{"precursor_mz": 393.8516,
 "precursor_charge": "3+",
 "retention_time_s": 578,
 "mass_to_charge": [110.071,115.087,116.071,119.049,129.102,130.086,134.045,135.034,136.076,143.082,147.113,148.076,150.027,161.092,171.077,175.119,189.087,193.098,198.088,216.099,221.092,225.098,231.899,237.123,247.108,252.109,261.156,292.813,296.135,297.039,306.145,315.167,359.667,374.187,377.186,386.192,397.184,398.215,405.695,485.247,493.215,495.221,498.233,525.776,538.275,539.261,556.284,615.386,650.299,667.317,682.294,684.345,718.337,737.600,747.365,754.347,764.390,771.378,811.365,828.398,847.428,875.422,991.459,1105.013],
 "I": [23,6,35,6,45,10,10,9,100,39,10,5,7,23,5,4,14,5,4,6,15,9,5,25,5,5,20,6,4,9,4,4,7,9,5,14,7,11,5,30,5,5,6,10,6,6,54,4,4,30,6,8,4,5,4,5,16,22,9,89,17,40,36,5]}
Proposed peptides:
  STYGSQASHNK | 0.99
Elemental formula: C48H74N16O19
Precursor error: +1.1 ppm
Matched intensity: 65%
Bonds covered: 9 of 10
Protein's organism: Homo sapiens
Measured neutral mass: 1178.533 Da
Explained peaks: [(110.071, "imm(H)"), (129.102, "y1-H2O"), (130.086, "y1-NH3"), (136.076, "imm(Y)"), (147.113, "y1"), (161.092, "a2"), (171.077, "b2-H2O"), (189.087, "b2"), (193.098, "int(YG-CO)"), (198.088, "int(SQ-H2O)"), (216.099, "int(SQ)"), (221.092, "int(YG)"), (225.098, "int(SH)"), (252.109, "int(HN)"), (261.156, "y2"), (296.135, "int(ASH)"), (377.186, "y7-H2O++"), (386.192, "y7++"), (398.215, "y3"), (405.695, "y8-H2O++"), (485.247, "y4"), (538.275, "y5-H2O"), (539.261, "y5-NH3"), (556.284, "y5"), (667.317, "y6-NH3"), (684.345, "y6"), (754.347, "y7-NH3"), (771.378, "y7"), (811.365, "y8-NH3"), (828.398, "y8"), (991.459, "y9")]

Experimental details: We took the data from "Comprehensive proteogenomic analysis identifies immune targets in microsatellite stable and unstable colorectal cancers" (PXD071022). Source organism: Homo sapiens. Sample conditions: material: primary tumor tissue (colon); clinical group: colorectal adenocarcinoma; extract: HLA class I peptides (W6/32 immunoprecipitation). Peptides analyzed as is, no protease digest. Acquired on Orbitrap Ascend.